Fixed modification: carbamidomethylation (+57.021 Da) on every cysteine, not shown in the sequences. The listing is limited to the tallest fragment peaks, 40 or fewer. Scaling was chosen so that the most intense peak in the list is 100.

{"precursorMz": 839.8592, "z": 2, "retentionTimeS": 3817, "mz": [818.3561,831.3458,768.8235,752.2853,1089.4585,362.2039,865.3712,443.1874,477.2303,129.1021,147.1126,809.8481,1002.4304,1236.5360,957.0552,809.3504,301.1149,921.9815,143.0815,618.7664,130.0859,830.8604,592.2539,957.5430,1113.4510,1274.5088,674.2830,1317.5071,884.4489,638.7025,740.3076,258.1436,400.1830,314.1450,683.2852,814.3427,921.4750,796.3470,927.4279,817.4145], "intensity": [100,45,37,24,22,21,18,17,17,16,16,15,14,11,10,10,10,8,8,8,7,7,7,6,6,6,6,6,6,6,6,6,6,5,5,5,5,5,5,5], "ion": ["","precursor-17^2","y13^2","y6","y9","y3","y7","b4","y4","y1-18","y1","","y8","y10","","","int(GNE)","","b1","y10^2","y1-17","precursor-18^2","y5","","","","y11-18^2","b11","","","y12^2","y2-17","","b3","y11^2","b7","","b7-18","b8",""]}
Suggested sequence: (carb)-VGNEFSHLCDDSQK
ID confidence: high, 99%
Modified residues: carbamylation on the N-terminus; Chemical formula: C68H103N21O27S; Intensity explained: 65%; From protein: E3 ubiquitin-protein ligase Arkadia (RNF111, Q6ZNA4); Protein's organism: Homo sapiens; Neutral mass: 1677.704 Da; Residues whose order the peaks leave open: S12-Q13

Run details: The sample analysed here came from Homo sapiens. Sample details: strain: U2OS; treatment: hydroxyurea; time: 24 h; extract: His10-SUMO-2 conjugate purification (denaturing). Protease: trypsin. Note that fragmentation was by HCD.